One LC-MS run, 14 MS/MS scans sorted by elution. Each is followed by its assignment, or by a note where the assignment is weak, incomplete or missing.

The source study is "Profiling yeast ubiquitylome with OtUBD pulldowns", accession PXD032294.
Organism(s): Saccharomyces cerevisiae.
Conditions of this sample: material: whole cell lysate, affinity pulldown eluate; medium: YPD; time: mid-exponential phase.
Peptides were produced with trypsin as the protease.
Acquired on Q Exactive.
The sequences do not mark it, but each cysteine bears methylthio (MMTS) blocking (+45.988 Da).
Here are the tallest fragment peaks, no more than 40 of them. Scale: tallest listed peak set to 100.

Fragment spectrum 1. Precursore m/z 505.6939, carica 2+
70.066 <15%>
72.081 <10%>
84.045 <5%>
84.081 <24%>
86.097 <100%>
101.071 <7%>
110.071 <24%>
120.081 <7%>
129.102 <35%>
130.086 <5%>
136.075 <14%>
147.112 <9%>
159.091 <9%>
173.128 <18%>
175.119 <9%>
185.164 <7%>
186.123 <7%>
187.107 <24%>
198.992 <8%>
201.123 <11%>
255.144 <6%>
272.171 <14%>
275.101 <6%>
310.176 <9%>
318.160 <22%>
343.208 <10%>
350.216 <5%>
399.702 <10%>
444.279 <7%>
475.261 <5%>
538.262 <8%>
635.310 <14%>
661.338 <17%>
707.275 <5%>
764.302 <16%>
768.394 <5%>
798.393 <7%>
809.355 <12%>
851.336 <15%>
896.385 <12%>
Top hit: none found

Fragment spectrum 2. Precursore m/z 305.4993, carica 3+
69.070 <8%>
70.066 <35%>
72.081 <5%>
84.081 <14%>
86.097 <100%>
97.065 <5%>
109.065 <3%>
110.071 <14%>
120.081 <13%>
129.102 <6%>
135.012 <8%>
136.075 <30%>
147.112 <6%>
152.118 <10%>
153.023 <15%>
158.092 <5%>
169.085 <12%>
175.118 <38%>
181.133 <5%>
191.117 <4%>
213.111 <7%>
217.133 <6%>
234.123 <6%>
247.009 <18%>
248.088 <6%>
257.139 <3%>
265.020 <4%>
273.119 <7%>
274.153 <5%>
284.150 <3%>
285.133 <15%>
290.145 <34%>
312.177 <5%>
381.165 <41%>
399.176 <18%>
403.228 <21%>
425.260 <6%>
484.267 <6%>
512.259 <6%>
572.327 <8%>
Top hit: HFNILDR
How sure: very high, 99%
Other candidates: none found
Calculated mass: 913.4770 Da; Share of listed intensity explained: 57%
Peak identities:
| m/z | ion |
|---|---|
| 86.097 | imm(L/I) |
| 381.165 | b3-H2O |
| 175.118 | y1 |
| 290.145 | y2 |
| 403.228 | y3 |
| 399.176 | b3 |
| 285.133 | b2 |
| 110.071 | imm(H) |
| 120.081 | imm(F) |
| 273.119 | y2-NH3 |
| 484.267 | a4 |
| 512.259 | b4 |
| 158.092 | y1-NH3 |
| 257.139 | a2 |

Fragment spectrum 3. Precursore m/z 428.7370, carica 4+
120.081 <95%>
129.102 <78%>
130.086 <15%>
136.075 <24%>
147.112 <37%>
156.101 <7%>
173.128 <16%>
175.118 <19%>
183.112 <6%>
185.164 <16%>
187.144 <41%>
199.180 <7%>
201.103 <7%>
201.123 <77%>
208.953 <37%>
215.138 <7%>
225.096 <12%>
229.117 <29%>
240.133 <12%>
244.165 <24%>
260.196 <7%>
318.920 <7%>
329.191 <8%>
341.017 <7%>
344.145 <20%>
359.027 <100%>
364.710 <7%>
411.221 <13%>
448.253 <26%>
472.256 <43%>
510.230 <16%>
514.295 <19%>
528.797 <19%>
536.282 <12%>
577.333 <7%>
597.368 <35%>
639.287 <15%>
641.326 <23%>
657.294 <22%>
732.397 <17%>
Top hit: DILDDLSSQKPQKPK
How sure: high, 90%
Other candidates: none found
Calculated mass: 1710.9152 Da; Share of listed intensity explained: 34%
Peak identities:
| m/z | ion |
|---|---|
| 129.102 | y1-H2O |
| 201.123 | a2 |
| 147.112 | y1 |
| 597.368 | y5 |
| 229.117 | b2 |
| 244.165 | y2 |
| 344.145 | internal-LDD |
| 514.295 | y9 2+ |
| 130.086 | y1-NH3 |

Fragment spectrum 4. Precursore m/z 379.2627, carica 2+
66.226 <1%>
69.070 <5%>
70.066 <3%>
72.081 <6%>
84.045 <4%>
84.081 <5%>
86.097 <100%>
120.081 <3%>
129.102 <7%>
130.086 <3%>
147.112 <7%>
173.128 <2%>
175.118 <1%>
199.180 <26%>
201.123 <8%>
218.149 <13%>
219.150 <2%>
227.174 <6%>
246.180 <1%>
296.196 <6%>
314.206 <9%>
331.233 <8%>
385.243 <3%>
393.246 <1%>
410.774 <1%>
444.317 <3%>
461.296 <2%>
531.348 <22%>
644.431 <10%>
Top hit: ILSLIAK
How sure: high, 95%
Other candidates: none found
Calculated mass: 756.5109 Da; Share of listed intensity explained: 88%
Peak identities:
| m/z | ion |
|---|---|
| 86.097 | imm(L/I) |
| 199.180 | a2 |
| 531.348 | y5 |
| 218.149 | y2 |
| 644.431 | y6 |
| 314.206 | b3 |
| 201.123 | y2-NH3 |
| 331.233 | y3 |
| 129.102 | y1-H2O |
| 147.112 | y1 |
| 227.174 | b2 |
| 296.196 | b3-H2O |
| 84.081 | imm(K-NH3) |
| 385.243 | internal-SLIA |
| 444.317 | y4 |
| 130.086 | y1-NH3 |
| 219.150 | y2 13C |

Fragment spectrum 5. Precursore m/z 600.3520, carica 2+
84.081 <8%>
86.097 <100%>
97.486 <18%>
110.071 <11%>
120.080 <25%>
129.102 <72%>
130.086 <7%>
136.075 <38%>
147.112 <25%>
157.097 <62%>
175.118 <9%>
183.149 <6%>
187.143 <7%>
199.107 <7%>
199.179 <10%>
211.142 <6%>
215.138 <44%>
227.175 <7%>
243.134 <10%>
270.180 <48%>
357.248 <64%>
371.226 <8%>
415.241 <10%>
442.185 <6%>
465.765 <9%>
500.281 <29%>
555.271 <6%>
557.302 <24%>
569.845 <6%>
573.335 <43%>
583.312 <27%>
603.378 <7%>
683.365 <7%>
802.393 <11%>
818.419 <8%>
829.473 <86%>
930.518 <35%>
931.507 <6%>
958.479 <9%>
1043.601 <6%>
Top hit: not identified

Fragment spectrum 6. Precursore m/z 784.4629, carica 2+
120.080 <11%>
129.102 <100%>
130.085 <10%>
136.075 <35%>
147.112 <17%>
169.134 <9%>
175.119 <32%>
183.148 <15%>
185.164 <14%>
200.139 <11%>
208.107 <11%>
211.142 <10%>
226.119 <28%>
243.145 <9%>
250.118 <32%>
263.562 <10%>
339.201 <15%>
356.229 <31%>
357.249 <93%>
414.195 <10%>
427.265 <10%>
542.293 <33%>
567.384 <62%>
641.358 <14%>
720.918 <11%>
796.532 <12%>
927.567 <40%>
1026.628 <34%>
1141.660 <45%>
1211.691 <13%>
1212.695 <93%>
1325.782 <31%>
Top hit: KNIADVMTKPLPIK
How sure: very high, 99%
Other candidates: none found
Calculated mass: 1566.9167 Da; Share of listed intensity explained: 80%
Peak identities:
| m/z | ion |
|---|---|
| 129.102 | y1-H2O |
| 1212.695 | y11 |
| 357.249 | y3 |
| 567.384 | y5 |
| 1141.660 | y10 |
| 927.567 | y8 |
| 1026.628 | y9 |
| 542.293 | b5 |
| 1325.782 | y12 |
| 356.229 | b3 |
| 226.119 | b2-NH3 |
| 147.112 | y1 |
| 183.148 | internal-PL-CO |
| 339.201 | b3-NH3 |
| 641.358 | b6 |
| 1211.691 | b11 |
| 796.532 | y7 |
| 427.265 | b4 |
| 414.195 | internal-NIAD |
| 211.142 | internal-PL |
| 130.085 | y1-NH3 |
| 243.145 | b2 |

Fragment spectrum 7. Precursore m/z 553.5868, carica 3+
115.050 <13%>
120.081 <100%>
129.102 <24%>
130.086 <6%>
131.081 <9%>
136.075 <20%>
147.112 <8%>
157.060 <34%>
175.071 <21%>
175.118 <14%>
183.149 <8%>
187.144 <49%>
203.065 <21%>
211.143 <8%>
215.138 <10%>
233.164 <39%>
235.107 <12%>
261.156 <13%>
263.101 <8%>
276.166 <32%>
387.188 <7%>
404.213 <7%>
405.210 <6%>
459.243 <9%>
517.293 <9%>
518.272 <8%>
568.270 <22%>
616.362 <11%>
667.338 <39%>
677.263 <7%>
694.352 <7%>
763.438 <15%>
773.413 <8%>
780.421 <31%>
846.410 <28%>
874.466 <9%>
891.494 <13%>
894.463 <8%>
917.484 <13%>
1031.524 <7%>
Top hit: SDFDYNHLVYETR
How sure: very high, 99%
Other candidates: none found
Calculated mass: 1657.7372 Da; Share of listed intensity explained: 50%
Peak identities:
| m/z | ion |
|---|---|
| 120.081 | imm(F) |
| 667.338 | y5 |
| 276.166 | y2 |
| 780.421 | y6 |
| 568.270 | y4 |
| 203.065 | b2 |
| 175.071 | a2 |
| 136.075 | imm(Y) |
| 175.118 | y1 |
| 917.484 | y7 |
| 235.107 | internal-DF-CO |
| 459.243 | y7 2+ |
| 263.101 | internal-DF |
| 1031.524 | y8 |
| 405.210 | y3 |

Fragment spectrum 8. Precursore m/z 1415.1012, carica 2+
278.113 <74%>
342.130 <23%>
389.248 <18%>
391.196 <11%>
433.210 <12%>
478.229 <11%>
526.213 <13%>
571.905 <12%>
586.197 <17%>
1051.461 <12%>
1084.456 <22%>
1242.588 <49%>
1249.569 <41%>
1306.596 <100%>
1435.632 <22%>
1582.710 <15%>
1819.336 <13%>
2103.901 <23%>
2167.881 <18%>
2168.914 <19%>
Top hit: YNLSPSPEDEDFEGPTEEEM[Oxidation]QTLR
How sure: high, 90%
Other candidates: none found
Calculated mass: 2828.1971 Da; Share of listed intensity explained: 89%
Peak identities:
| m/z | ion |
|---|---|
| 1306.596 | y11 |
| 278.113 | b2 |
| 1242.588 | y11-CH4SO |
| 1249.569 | y10 |
| 2103.901 | y18-CH4SO |
| 342.130 | internal-PED |
| 1435.632 | y12 |
| 1084.456 | y18 2+ |
| 2167.881 | y18 |
| 389.248 | y3 |
| 586.197 | internal-PEDED |
| 1582.710 | y13 |
| 526.213 | internal-PSPED |
| 1051.461 | y8 |
| 478.229 | b4 |
| 391.196 | b3 |

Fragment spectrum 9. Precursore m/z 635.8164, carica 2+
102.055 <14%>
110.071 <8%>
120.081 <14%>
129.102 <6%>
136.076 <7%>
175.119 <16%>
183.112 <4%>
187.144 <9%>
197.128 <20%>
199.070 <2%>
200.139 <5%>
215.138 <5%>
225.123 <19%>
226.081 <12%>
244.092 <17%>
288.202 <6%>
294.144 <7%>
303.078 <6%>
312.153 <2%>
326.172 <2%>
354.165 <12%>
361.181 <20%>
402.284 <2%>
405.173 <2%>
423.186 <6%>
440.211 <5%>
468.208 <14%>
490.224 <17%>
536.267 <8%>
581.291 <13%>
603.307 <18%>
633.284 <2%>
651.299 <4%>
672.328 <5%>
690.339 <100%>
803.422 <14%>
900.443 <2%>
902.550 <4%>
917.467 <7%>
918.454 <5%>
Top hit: [Gln->pyro-Glu]-QLENISLEGER
How sure: very high, 99%
Other candidates: none found
Calculated mass: 1269.6201 Da; Share of listed intensity explained: 75%
Peak identities:
| m/z | ion |
|---|---|
| 690.339 | y6 |
| 361.181 | y3 |
| 197.128 | a2 |
| 225.123 | b2 |
| 603.307 | y5 |
| 244.092 | internal-EN |
| 490.224 | y4 |
| 175.119 | y1 |
| 468.208 | b4 |
| 803.422 | y7 |
| 102.055 | imm(E) |
| 581.291 | b5 |
| 354.165 | b3 |
| 226.081 | internal-EN-H2O |
| 917.467 | y8 |
| 440.211 | a4 |
| 672.328 | y6-H2O |
| 651.299 | b6-NH3 |
| 326.172 | a3 |
| 900.443 | y8-NH3 |

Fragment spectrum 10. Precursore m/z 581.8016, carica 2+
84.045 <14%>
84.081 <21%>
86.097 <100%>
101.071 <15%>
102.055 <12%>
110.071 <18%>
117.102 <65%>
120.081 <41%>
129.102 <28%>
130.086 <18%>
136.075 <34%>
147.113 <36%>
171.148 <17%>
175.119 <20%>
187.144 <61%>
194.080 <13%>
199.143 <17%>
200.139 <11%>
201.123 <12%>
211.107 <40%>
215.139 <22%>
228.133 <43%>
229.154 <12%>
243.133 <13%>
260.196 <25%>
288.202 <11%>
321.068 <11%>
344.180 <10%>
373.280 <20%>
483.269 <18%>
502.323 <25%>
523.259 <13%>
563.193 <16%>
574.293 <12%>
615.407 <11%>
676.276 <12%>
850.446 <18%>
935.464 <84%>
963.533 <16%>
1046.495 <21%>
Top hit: VQGNCIEILK
How sure: very high, 99%
Other candidates: none found
Calculated mass: 1161.5886 Da; Share of listed intensity explained: 58%
Peak identities:
| m/z | ion |
|---|---|
| 86.097 | imm(L/I) |
| 935.464 | y8 |
| 228.133 | b2 |
| 211.107 | b2-NH3 |
| 147.113 | y1 |
| 129.102 | y1-H2O |
| 260.196 | y2 |
| 502.323 | y4 |
| 215.139 | internal-IE-CO |
| 84.081 | imm(K-NH3) |
| 1046.495 | y9-NH3 |
| 373.280 | y3 |
| 130.086 | y1-NH3 |
| 101.071 | imm(Q) |
| 84.045 | imm(E-H2O) |
| 523.259 | y9-H2O 2+ |
| 243.133 | internal-IE |
| 102.055 | imm(E) |
| 615.407 | y5 |
| 200.139 | a2 |
| 321.068 | internal-GNC |

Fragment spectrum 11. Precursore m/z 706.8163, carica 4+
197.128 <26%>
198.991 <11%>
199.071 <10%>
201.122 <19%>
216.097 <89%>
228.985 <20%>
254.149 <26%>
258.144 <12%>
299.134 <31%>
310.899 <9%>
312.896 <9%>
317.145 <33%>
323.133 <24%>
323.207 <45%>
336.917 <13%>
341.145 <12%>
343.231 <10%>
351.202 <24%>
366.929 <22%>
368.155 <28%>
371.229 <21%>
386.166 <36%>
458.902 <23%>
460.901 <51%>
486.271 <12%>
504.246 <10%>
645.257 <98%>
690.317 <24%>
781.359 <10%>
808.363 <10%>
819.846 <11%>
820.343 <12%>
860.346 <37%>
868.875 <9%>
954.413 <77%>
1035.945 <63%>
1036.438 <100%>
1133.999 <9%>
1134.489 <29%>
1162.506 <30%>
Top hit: TNTSPGPVYGNVCRPFLDNTPSHCR
How sure: high, 90%
Other candidates: none found
Calculated mass: 2823.2349 Da; Share of listed intensity explained: 63%
Peak identities:
| m/z | ion |
|---|---|
| 1036.438 | y17 2+ 13C |
| 645.257 | y5 |
| 216.097 | b2 |
| 954.413 | y16 2+ |
| 1035.945 | y17 2+ |
| 860.346 | y7 |
| 386.166 | b4-H2O |
| 317.145 | b3 |
| 299.134 | b3-H2O |
| 1162.506 | y20 2+ |
| 254.149 | internal-GPV |
| 197.128 | internal-PV |
| 351.202 | internal-PGPV |
| 323.133 | y5 2+ |
| 199.071 | b2-NH3 |
| 1133.999 | y19 2+ |
| 868.875 | y14 2+ |

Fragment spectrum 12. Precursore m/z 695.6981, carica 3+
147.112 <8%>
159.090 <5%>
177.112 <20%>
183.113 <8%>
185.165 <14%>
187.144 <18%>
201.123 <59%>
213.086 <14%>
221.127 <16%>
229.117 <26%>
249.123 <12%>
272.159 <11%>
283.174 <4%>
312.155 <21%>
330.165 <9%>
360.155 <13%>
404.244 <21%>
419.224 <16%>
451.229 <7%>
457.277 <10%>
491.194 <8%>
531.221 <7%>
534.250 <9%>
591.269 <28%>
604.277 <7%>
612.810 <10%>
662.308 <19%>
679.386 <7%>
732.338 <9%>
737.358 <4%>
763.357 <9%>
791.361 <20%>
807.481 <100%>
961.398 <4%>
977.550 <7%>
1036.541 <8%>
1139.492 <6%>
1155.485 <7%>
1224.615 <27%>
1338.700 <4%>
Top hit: DLTFTGLIGMNDPPRPNVK
How sure: high, 90%
Other candidates: none found
Calculated mass: 2084.0725 Da; Share of listed intensity explained: 60%
Peak identities:
| m/z | ion |
|---|---|
| 807.481 | y7 |
| 201.123 | a2 |
| 1224.615 | y11 |
| 229.117 | b2 |
| 404.244 | y7 2+ |
| 312.155 | b3-H2O |
| 419.224 | internal-FTGL |
| 221.127 | internal-TF-CO |
| 213.086 | internal-DP |
| 249.123 | internal-TF |
| 272.159 | internal-TGL |
| 612.810 | y11 2+ |
| 457.277 | y4 |
| 330.165 | b3 |
| 1036.541 | y9 |
| 147.112 | y1 |

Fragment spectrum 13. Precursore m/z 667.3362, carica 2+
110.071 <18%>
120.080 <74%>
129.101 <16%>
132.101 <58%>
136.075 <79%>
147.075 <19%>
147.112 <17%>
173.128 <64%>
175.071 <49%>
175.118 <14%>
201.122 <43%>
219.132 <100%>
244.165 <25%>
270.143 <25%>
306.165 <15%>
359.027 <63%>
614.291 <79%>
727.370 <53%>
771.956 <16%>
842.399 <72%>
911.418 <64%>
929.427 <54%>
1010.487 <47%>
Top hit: SLEHFIDSVSSL
How sure: very high, 99%
Other candidates: none found
Calculated mass: 1332.6561 Da; Share of listed intensity explained: 76%
Peak identities:
| m/z | ion |
|---|---|
| 219.132 | y2 |
| 614.291 | b5 |
| 120.080 | imm(F) |
| 842.399 | b7 |
| 173.128 | a2 |
| 911.418 | b8-H2O |
| 132.101 | y1 |
| 929.427 | b8 |
| 727.370 | b6 |
| 175.071 | internal-SS |
| 1010.487 | b9-H2O |
| 201.122 | b2 |
| 147.075 | internal-SS-CO |
| 110.071 | imm(H) |
| 306.165 | y3 |

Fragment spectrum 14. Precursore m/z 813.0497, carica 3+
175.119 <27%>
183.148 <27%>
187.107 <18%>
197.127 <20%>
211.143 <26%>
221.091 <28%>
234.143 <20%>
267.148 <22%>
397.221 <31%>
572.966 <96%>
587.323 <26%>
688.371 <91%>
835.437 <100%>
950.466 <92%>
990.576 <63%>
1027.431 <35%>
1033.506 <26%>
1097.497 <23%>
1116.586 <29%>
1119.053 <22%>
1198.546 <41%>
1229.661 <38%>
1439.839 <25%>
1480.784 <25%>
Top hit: YGESSQFLDVLTM[Oxidation]DFTNNALR
How sure: high, 90%
Other candidates: none found
Calculated mass: 2436.1267 Da; Share of listed intensity explained: 51%
Peak identities:
| m/z | ion |
|---|---|
| 835.437 | y7 |
| 950.466 | y8 |
| 688.371 | y6 |
| 1198.546 | y10 |
| 1027.431 | b9 |
| 221.091 | b2 |
| 175.119 | y1 |
| 1033.506 | y9-CH4SO |
| 587.323 | y5 |
| 1097.497 | y9 |